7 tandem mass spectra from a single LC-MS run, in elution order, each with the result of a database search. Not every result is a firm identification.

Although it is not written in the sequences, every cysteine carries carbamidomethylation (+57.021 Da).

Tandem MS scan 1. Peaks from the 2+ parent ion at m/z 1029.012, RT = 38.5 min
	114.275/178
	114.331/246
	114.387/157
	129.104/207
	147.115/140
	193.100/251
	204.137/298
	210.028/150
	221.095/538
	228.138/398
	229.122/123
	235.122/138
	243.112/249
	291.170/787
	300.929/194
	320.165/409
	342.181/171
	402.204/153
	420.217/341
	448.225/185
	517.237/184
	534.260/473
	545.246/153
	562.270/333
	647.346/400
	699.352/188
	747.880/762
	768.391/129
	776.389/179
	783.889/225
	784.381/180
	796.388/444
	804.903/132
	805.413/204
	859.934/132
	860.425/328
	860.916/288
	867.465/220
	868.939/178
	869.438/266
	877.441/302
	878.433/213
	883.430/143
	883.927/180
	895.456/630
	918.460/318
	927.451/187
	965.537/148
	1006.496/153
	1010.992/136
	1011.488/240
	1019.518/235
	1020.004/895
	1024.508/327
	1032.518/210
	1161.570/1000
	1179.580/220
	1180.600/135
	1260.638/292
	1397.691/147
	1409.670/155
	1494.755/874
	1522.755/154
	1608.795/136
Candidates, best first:
1) GYVQNPHVHFTELNESGK via the M+1 peak, 0.99
Modifications: none; Elemental formula: C91H134N26O29; Calculated mass: 2054.9810 Da; Backbone bonds with an ion: 16 of 17; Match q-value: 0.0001
Fragment assignments: 1161.570 (y10) | 1020.004 (precursor-NH3^2) | 1494.755 (y13) | 291.170 (y3) | 747.880 (y13^2) | 895.456 (b8) | 221.095 (b2) | 534.260 (y5) | 796.388 (b7) | 320.165 (b3) | 647.346 (y6) | 228.138 (int(VQ)) | 420.217 (y4) | 562.270 (b5) | 1024.508 (y9) | 918.460 (y16^2) | 877.441 (y8) | 204.137 (y2) | 1260.638 (y11) | 869.438 (y15^2 isotope) | 193.100 (a2) | 243.112 (int(QN)) | 867.465 (a8) | 1179.580 (b10) | 878.433 (b8-NH3) | 1032.518 (b9) | 129.104 (y1-H2O) | 699.352 (y12^2) | 448.225 (b4) | 517.237 (y5-NH3) | 883.927 (b15^2 isotope) | 776.389 (y7) | 868.939 (y15^2) | 342.181 (int(VQN)) | 1409.670 (b12) | 1522.755 (b13) | 1006.496 (y9-H2O) | 402.204 (y4-H2O) | 545.246 (b5-NH3) | 1397.691 (y12) | 883.430 (b15^2) | 147.115 (y1) | 235.122 (int(PH)) | 1608.795 (y14) | 804.903 (y14^2) | 859.934 (y15-H2O^2) | 768.391 (a7)

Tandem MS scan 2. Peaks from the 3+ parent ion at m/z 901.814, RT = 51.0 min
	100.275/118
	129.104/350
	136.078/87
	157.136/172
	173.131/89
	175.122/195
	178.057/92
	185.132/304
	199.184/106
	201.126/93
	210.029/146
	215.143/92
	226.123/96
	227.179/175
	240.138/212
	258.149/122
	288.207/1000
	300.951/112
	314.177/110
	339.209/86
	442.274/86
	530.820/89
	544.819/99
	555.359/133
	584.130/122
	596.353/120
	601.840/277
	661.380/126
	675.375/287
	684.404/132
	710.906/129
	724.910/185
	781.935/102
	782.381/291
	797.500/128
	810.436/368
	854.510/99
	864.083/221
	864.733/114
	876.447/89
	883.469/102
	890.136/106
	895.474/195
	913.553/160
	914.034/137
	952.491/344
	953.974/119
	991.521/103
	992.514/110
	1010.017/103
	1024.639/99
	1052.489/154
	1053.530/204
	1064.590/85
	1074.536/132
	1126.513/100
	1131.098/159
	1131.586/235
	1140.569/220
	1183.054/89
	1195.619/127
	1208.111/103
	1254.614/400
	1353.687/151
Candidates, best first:
1) LAEKLELGPHNFVNSTGLSYEDIR via the M+1 peak, 0.99
Modifications: none; Elemental formula: C120H188N32O39; Calculated mass: 2701.3711 Da; Backbone bonds with an ion: 16 of 23; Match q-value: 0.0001
Fragment assignments: 288.207 (y2) | 1254.614 (y11) | 952.491 (y8) | 185.132 (b2) | 782.381 (y6) | 675.375 (b12^2) | 601.840 (b11^2) | 1140.569 (y10) | 240.138 (int(EK-H2O)) | 1053.530 (y9) | 175.122 (y1) | 895.474 (precursor-H2O^3) | 724.910 (b13^2) | 157.136 (a2) | 1353.687 (y12) | 555.359 (b5) | 1074.536 (y19^2) | 684.404 (b6) | 258.149 (int(EK)) | 314.177 (b3) | 1208.111 (b22^2) | 1010.017 (y18^2) | 781.935 (b14^2) | 544.819 (b10^2) | 854.510 (b8) | 201.126 (int(LS)) | 173.131 (int(LS-CO)) | 136.078 (imm Y) | 442.274 (b4)

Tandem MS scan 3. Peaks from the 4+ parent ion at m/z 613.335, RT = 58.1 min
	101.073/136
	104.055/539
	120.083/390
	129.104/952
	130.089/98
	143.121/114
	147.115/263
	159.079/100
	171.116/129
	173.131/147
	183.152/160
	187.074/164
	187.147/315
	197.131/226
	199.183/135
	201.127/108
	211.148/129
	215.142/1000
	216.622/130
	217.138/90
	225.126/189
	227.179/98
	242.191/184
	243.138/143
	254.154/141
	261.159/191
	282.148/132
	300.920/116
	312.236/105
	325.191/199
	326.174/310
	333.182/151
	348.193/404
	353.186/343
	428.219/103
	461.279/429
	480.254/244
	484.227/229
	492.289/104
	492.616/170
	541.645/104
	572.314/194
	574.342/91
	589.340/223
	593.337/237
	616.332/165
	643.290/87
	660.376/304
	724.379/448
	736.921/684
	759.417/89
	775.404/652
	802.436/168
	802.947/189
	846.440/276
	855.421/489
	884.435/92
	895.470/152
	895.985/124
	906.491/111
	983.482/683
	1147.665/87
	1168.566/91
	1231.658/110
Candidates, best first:
1) KLPFGTDFKLPLDMADAQLSNK via the M+1 peak, 0.99
Modifications: none; Elemental formula: C111H177N27O33S; Calculated mass: 2448.2723 Da; Backbone bonds with an ion: 13 of 21; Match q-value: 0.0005
Fragment assignments: 129.104 (y1-H2O) | 736.921 (b13^2) | 775.404 (y7) | 104.055 (imm M) | 461.279 (y4) | 348.193 (y3) | 120.083 (imm F) | 326.174 (int(PLD)) | 660.376 (y6) | 846.440 (y8) | 147.115 (y1) | 589.340 (y5) | 572.314 (y5-NH3) | 261.159 (y2) | 242.191 (b2) | 802.436 (b14^2) | 895.470 (b16^2) | 101.073 (imm Q) | 906.491 (b8) | 428.219 (int(DAQL)) | 130.089 (y1-NH3) | 574.342 (b10^2) | 759.417 (b7) | 1147.665 (b10)

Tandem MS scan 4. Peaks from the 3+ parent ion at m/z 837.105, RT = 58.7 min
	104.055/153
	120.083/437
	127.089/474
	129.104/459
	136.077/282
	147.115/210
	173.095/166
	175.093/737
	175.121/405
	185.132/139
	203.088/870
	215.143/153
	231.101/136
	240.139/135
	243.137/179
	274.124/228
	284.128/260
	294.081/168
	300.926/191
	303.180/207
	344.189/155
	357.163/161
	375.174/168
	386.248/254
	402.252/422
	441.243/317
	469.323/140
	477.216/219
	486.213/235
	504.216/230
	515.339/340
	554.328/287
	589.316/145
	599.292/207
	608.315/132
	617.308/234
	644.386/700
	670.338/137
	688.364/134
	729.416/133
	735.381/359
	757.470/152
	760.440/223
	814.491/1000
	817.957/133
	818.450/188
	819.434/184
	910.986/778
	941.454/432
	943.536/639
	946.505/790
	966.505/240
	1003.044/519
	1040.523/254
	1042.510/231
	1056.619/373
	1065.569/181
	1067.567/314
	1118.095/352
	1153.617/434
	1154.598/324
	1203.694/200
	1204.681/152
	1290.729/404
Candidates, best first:
1) AMATELAGEDTKSFLEGIEIVQR via the M+1 peak, 0.99
Modifications: none; Elemental formula: C108H178N28O38S; Calculated mass: 2507.2578 Da; Backbone bonds with an ion: 19 of 22; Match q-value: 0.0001
Fragment assignments: 814.491 (y7) | 203.088 (b2) | 946.505 (y17^2) | 910.986 (y16^2) | 175.093 (a2) | 644.386 (y5) | 943.536 (y8) | 1003.044 (y18^2) | 120.083 (imm F) | 1153.617 (y21^2) | 402.252 (y3) | 175.121 (y1) | 1290.729 (y11) | 1056.619 (y9) | 1118.095 (y20^2) | 515.339 (y4) | 1067.567 (y19^2) | 486.213 (b5-H2O) | 617.308 (b6) | 504.216 (b5) | 274.124 (b3) | 760.440 (y13^2) | 599.292 (b6-H2O) | 303.180 (y2) | 1203.694 (y10) | 243.137 (int(EL)) | 375.174 (b4) | 173.095 (int(AT)) | 357.163 (b4-H2O) | 344.189 (int(TEL)) | 215.143 (int(EL-CO)) | 104.055 (imm M) | 757.470 (y6) | 185.132 (int(LA)) | 670.338 (b7-H2O) | 231.101 (int(TE)) | 817.957 (y14^2)

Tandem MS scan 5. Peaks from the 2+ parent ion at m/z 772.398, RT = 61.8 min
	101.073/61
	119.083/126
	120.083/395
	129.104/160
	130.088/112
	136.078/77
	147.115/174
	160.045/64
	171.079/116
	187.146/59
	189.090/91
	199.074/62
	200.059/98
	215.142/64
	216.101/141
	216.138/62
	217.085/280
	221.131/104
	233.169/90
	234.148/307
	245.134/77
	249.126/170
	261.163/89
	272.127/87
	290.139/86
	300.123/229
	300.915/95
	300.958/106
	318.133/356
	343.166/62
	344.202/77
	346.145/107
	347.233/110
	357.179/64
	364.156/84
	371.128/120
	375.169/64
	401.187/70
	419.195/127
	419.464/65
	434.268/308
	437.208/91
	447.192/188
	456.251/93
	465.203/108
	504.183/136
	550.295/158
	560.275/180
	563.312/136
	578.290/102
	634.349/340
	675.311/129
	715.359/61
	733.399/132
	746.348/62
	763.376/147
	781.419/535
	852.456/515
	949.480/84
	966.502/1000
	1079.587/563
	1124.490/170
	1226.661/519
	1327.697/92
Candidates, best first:
1) TN[+0.9840]TFLNAFAESLSK, 0.85
Modifications: deamidation on N2; Elemental formula: C69H106N16O24; Calculated mass: 1542.7566 Da; Backbone bonds with an ion: 12 of 13; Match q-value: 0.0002
Fragment assignments: 966.502 (y9) | 1079.587 (y10) | 781.419 (y7) | 1226.661 (y11) | 852.456 (y8) | 120.083 (imm F) | 318.133 (b3) | 634.349 (y6) | 434.268 (y4) | 234.148 (y2) | 217.085 (b2) | 300.123 (b3-H2O) | 447.192 (b4-H2O) | 560.275 (b5-H2O) | 147.115 (y1) | 249.126 (int(TF)) | 129.104 (y1-H2O) | 550.295 (a5) | 763.376 (b7) | 563.312 (y5) | 675.311 (b6-NH3) | 419.195 (int(AFAE)) | 130.088 (y1-NH3) | 347.233 (y3) | 465.203 (b4) | 346.145 (int(N[+0.9840]TF-H2O)) | 221.131 (int(TF-CO)) | 578.290 (b5) | 200.059 (b2-NH3) | 1327.697 (y12) | 437.208 (a4) | 189.090 (a2) | 233.169 (int(FL-CO)) | 261.163 (int(FL)) | 290.139 (a3) | 949.480 (y9-NH3) | 364.156 (int(N[+0.9840]TF)) | 746.348 (b7-NH3) | 216.138 (y2-H2O) | 199.074 (b2-H2O)

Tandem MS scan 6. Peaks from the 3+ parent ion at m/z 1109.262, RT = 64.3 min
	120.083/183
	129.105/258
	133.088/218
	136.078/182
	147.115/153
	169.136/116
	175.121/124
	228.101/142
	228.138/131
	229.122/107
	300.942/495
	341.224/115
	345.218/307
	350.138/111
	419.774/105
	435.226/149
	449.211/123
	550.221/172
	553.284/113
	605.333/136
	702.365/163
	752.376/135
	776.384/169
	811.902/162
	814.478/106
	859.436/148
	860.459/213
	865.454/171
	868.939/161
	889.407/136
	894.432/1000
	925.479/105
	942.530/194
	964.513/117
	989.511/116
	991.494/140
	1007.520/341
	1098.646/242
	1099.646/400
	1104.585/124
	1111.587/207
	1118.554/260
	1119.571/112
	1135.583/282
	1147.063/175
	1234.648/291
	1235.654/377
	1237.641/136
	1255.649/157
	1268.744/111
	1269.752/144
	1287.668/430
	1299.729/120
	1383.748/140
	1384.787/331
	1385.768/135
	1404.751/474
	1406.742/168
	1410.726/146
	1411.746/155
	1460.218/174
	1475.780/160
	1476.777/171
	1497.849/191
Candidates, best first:
1) YFNKPASDVTIEEGALLAGLVQLPSSYDPTK via the M+2 peak, 0.90
Modifications: none; Elemental formula: C151H235N35O49; Calculated mass: 3322.6973 Da; Backbone bonds with an ion: 11 of 30; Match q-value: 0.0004
Fragment assignments: 894.432 (y8) | 1404.751 (y13) | 1235.654 (y11 isotope) | 1007.520 (y9) | 345.218 (y3) | 1234.648 (y11) | 1135.583 (y10) | 1118.554 (y10-NH3) | 129.105 (y1-H2O) | 120.083 (imm F) | 136.078 (imm Y) | 550.221 (int(PSSYD)) | 1476.777 (y14 isotope) | 776.384 (b14^2) | 811.902 (b15^2) | 1475.780 (y14) | 147.115 (y1) | 859.436 (b16-H2O^2) | 989.511 (y9-H2O) | 341.224 (int(LVQ)) | 553.284 (b4)

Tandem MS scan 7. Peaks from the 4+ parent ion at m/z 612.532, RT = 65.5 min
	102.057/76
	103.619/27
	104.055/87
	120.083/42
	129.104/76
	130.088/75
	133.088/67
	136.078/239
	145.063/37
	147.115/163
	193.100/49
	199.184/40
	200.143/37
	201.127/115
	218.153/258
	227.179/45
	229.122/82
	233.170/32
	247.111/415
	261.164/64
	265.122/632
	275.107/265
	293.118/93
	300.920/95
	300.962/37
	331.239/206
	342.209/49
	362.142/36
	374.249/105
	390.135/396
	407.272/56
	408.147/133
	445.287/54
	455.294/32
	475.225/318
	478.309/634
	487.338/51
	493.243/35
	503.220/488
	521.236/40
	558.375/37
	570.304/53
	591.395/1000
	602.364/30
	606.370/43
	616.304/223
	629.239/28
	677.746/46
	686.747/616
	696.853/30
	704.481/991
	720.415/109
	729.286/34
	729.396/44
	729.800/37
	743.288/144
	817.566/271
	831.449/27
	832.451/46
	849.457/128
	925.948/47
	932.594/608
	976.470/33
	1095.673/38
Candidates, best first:
1) SGMGYTGSDSIYDLIENAQFIK, carrying a calcium ion in place of two protons (+37.947 Da) at an undetermined site, 0.40
Fragment assignments: 136.078 (imm Y) | 147.115 (y1) | 849.457 (y7) | 720.415 (y6) | 104.055 (imm M) | 102.057 (imm E) | 129.104 (y1-H2O) | 130.088 (y1-NH3) | 407.272 (y3) | 925.948 (y16^2) | 606.370 (y5) | 120.083 (imm F) | 145.063 (b2) | 976.470 (y17^2) | 831.449 (y7-H2O)

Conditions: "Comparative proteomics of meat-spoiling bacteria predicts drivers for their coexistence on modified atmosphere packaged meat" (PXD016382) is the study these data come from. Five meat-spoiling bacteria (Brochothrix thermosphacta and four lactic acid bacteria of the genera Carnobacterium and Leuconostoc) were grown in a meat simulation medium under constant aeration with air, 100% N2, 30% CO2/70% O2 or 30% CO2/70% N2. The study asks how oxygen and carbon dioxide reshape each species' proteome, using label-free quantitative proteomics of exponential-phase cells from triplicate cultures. Conditions of this sample: material: bacterial cells; medium: meat simulation medium; time: exponential growth phase. Protease used: trypsin. Spectra from Q Exactive HF-X, fragmentation method HCD.